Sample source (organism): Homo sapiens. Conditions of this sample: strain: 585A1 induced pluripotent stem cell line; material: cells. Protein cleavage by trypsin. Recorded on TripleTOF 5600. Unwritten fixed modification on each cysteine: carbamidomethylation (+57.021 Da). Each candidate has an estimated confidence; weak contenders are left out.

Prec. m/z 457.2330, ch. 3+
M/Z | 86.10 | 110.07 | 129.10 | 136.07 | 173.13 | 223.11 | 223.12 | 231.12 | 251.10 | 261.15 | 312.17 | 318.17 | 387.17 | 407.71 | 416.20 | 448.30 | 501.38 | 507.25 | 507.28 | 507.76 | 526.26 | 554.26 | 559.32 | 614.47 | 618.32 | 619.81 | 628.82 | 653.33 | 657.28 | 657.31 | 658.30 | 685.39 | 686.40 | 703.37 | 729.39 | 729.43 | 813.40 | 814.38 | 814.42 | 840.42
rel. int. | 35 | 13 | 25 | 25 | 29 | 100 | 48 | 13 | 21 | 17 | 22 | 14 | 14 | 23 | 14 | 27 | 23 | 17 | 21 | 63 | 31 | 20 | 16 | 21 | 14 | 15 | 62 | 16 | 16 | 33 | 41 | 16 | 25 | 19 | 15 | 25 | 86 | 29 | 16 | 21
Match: LSESLHVVDENK (prob. 90%)
Calculated mass: 1368.6885 Da; Mass error: -8.3 ppm; Share of listed intensity explained: 19%; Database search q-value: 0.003; Protein: Biorientation of chromosomes in cell division protein 1-like 1 (BOD1L1, Q8NFC6); Location: 634-645; Protein's organism: Homo sapiens; Measured neutral mass: 1368.677 Da; Residues the ladder does not order: S2-L5, V7-E10, N11-K12
Assigned peaks:
immonium L/I 86.10
immonium H 110.07
y1-18 129.10
y2 261.15
y11-18^2 619.81
y11^2 628.82
y6 703.37
y7 840.42